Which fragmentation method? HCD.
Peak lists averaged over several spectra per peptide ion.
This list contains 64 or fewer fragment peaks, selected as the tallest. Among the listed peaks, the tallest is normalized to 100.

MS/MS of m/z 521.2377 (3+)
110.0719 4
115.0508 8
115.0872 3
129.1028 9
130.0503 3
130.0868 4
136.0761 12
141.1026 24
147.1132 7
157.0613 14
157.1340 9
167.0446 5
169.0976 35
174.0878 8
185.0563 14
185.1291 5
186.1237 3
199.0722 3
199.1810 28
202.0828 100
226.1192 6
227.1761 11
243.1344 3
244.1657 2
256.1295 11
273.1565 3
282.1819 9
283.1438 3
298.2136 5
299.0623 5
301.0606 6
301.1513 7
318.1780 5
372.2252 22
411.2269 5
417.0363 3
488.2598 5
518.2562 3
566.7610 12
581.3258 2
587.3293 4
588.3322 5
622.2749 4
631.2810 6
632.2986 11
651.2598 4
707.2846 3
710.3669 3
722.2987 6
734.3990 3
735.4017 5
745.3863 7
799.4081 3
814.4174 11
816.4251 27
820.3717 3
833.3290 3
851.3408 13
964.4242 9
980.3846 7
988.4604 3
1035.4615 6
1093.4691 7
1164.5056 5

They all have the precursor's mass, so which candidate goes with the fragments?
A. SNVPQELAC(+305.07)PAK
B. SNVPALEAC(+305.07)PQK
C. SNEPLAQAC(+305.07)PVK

B (SNVPALEAC(+305.07)PQK). Matched ions (b and y): 5 for A, 9 for B and 2 for C.

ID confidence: 0.99
What each peak is:
- 147.1132: y1
- 372.2252: y3
- 851.3408: y5
- 980.3846: y6
- 1093.4691: y7
- 1164.5056: y8
- 631.2810: y9++
- 202.0828: b2
- 301.1513: b3
- 129.1028: y1-H2O
- 130.0868: y1-NH3
- 622.2749: y9-H2O++
- 185.0563: b2-NH3
- 283.1438: b3-H2O
- 174.0878: a2
- 273.1565: a3
- 282.1819: int. PAL
- 411.2269: int. PALE